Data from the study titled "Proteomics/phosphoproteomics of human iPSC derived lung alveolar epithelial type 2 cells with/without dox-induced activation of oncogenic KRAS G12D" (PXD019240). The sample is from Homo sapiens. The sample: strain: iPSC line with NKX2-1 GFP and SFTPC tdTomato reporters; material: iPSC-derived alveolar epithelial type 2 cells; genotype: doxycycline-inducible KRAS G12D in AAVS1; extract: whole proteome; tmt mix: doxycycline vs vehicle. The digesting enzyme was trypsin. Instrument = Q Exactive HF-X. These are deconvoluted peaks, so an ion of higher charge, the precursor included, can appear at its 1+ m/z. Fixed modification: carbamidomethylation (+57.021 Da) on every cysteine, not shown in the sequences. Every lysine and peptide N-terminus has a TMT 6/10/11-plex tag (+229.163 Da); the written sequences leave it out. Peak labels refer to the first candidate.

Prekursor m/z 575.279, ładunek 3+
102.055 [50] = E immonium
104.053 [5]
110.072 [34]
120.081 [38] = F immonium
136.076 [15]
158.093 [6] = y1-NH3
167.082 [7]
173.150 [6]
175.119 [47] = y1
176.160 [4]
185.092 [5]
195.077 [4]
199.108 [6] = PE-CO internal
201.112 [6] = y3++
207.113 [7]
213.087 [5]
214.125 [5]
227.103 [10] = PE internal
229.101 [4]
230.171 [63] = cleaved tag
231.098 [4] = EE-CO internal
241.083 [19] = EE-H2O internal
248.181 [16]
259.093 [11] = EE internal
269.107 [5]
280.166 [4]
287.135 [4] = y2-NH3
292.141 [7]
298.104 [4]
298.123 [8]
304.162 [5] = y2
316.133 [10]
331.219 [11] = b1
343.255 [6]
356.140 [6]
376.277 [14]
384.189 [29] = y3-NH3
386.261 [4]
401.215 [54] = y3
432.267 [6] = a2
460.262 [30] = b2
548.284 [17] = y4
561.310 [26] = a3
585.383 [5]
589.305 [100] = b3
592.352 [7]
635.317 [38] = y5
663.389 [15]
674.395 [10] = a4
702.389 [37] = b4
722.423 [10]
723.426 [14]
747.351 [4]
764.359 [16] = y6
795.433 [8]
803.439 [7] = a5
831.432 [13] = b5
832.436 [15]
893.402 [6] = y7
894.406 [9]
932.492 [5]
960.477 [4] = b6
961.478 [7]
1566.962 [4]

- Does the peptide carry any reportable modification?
  Negative.

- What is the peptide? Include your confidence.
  {"TEELEEESFPER": "99%"}

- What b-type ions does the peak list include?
  b1, b2, b3, b4, b5 and b6.